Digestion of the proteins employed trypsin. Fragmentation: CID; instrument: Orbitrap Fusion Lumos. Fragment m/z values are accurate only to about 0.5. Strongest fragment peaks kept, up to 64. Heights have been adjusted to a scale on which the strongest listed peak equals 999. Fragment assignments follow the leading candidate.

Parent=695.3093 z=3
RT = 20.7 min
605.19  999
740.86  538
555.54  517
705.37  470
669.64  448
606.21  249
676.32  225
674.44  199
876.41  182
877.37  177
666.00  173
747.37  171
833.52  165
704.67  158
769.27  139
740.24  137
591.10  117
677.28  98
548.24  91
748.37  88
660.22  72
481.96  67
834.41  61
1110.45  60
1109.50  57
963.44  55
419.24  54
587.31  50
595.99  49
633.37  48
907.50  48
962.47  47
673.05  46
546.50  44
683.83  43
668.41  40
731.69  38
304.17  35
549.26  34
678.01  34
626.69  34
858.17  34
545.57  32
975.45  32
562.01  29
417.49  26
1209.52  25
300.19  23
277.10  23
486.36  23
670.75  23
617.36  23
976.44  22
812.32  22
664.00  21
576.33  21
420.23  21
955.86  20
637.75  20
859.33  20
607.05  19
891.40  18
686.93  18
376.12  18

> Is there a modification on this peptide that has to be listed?
Yes, the peptide bears a TMT 6/10/11-plex tag on the N-terminus, oxidation on M3 and oxidation on M7.

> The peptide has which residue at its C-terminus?
Arginine, symbol R.

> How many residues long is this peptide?
It has 16 residues.

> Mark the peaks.
304.17 y2 +ER | 419.24 y3 +D | 548.24 y4 +E | 605.19 y5 +G | 676.32 y6 +A | 747.37 y7 +A | 876.41 y8 +E | 975.45 y9 +V | 562.01 y10 2+ +M(ox) | 486.36 b2 +(tmt)-QQ | 633.37 b3 +M(ox) | 962.47 b6 +AEE | 1109.50 b7 +M(ox) | 555.54 b7 2+ | 669.64 b9 2+ +VE | 704.67 b10 2+ +A | 740.24 b11 2+ +A | 769.27 b12 2+ +G | 587.31 y5-H2O | 833.52 b5 or b13 2+ | 420.23 y3 iso1 | 549.26 y4 iso1 | 606.21 y5 iso1 | 677.28 y6 iso1 | 748.37 y7 iso1 | 976.44 y9 iso1

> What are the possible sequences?
(tmt)-QQM(ox)AEEM(ox)VEAAGEDER [near certain, 99%]

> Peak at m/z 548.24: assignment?
Identity of m/z 548.24: y4 - the last 4 residues (EDER), charge 1+.

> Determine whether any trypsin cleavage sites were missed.
None were missed.